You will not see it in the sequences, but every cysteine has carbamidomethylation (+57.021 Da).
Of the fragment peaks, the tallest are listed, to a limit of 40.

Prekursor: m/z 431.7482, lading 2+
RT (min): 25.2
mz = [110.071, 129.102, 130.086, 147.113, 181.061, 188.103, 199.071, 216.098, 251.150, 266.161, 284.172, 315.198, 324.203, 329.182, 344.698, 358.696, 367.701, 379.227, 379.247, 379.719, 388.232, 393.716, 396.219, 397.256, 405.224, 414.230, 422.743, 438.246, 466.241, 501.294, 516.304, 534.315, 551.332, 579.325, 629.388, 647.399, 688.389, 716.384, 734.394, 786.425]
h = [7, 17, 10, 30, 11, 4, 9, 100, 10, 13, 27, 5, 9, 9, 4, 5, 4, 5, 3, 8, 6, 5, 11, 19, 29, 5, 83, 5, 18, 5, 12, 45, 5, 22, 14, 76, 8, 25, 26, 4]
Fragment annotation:
110.071 → H immonium
129.102 → y1-18
130.086 → y1-17
147.113 → y1
188.103 → a2
199.071 → b2-17
216.098 → b2
251.150 → int. IH
266.161 → y2-18
284.172 → y2
324.203 → y5^2
329.182 → b3
358.696 → b6^2
379.247 → y3-18
379.719 → y6-17^2
388.232 → y6^2
397.256 → y3
422.743 → precursor-18^2
438.246 → a4
466.241 → b4
501.294 → int. IHLH
516.304 → y4-18
534.315 → y4
551.332 → a5
579.325 → b5
647.399 → y5
688.389 → a6
716.384 → b6
Hits:
1. SQIHLHK	very strong, 99%
Chemical formula: C38H63N13O10
Calculated monoisotopic mass: 861.4821 Da
Error: -0.3 ppm
Order taken from the database: none

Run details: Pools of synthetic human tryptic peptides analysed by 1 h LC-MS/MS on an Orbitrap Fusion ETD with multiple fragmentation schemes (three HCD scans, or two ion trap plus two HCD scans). Conditions of this sample: run type: standard. Fragmentation was carried out by HCD. Sample: chemically synthesised peptides.